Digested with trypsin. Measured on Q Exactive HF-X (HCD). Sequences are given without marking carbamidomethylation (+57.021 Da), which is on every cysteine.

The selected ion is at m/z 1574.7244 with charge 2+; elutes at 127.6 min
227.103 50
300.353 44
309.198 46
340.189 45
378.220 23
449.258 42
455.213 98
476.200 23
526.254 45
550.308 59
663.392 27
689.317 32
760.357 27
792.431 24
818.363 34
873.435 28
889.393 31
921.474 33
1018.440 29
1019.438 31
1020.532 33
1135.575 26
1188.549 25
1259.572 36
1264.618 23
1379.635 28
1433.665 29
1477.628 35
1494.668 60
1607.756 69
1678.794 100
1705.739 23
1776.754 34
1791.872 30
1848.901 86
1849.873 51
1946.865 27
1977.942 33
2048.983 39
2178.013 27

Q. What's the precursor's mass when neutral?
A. 3147.434 Da, calculated as (m/z − 1.00728) × 2.

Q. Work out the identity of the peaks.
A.
- y2, 309.20
- y3, 476.20
- y8, 1019.44
- y12, 1477.63
- y14, 1705.74
- y15, 1776.75
- y17, 1946.87
- b8, 873.44
- b12, 1259.57
- y3-H3PO4, 378.22
- y4-H3PO4, 449.26
- y5-H3PO4, 550.31
- y6-H3PO4, 663.39
- y7-H3PO4, 792.43
- y8-H3PO4, 921.47
- y9-H3PO4, 1020.53
- y10-H3PO4, 1135.58
- y11-H3PO4, 1264.62
- y12-H3PO4, 1379.64
- y13-H3PO4, 1494.67
- y14-H3PO4, 1607.76
- y15-H3PO4, 1678.79
- y16-H3PO4, 1791.87
- y17-H3PO4, 1848.90
- y18-H3PO4, 1977.94
- y19-H3PO4, 2048.98
- y20-H3PO4, 2178.01
- y26-H3PO4++, 1433.67
- internal-PE, 227.10
- internal-IPE, 340.19
- internal-PELD, 455.21
- internal-PELDA, 526.25
- internal-PELDAY, 689.32

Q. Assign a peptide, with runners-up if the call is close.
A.
  AIPELDAYEAEGLALDDEDVEELTAS(+79.97)QR(+6.02) (prob. 98%)

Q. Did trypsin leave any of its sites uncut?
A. Missed cleavages: none.

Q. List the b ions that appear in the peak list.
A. b8 and b12.